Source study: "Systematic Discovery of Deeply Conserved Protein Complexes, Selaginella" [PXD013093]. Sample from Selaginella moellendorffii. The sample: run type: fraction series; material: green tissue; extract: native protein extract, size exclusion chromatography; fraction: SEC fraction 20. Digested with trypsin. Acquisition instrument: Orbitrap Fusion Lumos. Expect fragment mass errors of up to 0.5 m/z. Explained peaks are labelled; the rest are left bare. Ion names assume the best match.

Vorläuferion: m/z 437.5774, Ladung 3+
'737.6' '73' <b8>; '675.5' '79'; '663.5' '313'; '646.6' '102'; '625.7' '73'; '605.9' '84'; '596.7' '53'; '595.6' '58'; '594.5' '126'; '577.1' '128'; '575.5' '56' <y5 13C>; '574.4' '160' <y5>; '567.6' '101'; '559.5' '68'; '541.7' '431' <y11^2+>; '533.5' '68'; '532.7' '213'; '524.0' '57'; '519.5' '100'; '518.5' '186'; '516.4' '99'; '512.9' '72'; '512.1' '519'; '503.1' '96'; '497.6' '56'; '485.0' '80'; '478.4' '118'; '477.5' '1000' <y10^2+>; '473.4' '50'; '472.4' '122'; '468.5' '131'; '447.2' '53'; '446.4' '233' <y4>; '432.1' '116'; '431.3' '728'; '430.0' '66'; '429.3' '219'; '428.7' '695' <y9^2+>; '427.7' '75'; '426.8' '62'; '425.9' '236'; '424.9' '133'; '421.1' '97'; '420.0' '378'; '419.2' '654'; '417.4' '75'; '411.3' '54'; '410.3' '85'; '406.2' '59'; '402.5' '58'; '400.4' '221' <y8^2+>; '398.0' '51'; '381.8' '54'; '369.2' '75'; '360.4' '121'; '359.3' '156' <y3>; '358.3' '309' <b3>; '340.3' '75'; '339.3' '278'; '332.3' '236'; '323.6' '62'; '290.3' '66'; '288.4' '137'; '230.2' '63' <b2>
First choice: TKQPGPGAQSALR
Chance of being right: 99%
Close rivals: none
Mods: none
Elemental formula: C55H95N19O18
Theoretical neutral mass: 1309.7102 Da
Precursor mass error: +0.1 ppm
Backbone bonds with an ion: 7 of 12
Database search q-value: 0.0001
From protein: 40S ribosomal protein S14 (SELMODRAFT_183051, D8SVD4)
Measured neutral mass: 1309.710 Da